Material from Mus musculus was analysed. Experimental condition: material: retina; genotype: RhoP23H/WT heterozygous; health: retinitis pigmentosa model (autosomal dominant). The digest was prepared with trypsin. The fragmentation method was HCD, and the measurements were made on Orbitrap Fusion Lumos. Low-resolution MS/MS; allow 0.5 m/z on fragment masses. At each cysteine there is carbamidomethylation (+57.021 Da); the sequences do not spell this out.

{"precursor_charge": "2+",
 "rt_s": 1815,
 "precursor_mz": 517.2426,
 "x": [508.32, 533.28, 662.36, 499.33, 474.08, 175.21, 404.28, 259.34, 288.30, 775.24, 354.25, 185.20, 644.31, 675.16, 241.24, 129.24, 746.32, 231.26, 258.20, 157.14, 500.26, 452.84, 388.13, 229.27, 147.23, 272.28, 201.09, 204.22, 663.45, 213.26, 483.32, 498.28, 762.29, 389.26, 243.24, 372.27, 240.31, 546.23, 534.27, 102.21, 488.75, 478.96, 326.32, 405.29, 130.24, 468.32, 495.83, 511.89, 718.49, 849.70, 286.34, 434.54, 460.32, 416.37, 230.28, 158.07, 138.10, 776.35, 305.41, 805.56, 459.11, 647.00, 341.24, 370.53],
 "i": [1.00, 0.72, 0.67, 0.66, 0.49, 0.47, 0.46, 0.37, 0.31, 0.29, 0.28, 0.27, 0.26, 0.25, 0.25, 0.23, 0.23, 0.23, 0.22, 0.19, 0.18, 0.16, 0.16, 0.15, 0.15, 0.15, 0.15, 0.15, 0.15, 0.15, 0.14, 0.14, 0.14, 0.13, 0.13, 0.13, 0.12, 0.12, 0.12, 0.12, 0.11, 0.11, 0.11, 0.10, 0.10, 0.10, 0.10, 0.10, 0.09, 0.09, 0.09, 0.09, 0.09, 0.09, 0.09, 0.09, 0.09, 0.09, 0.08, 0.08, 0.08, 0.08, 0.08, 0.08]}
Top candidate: EELEETQR
Certainty: 99%
Molecular formula: C41H68N12O19
Calculated mass: 1032.4724 Da
Mass error: -1.7 ppm
Intensity explained: 38%
Bond coverage: 5 of 7
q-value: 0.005
Protein's organism: Mus musculus
Stretches of unproven order: E2-L3, T6-Q7
Peak annotations: y1-H2O (157.14), y1 (175.21), b3-H2O (354.25), b3 (372.27), y3 (404.28), y3 M+1 (405.29), y7(2+) (452.84), b4-H2O (483.32), prec-H2O(2+) (508.32), y4 (533.28), y4 M+1 (534.27), y5-H2O (644.31), y5 (662.36), y5 M+1 (663.45)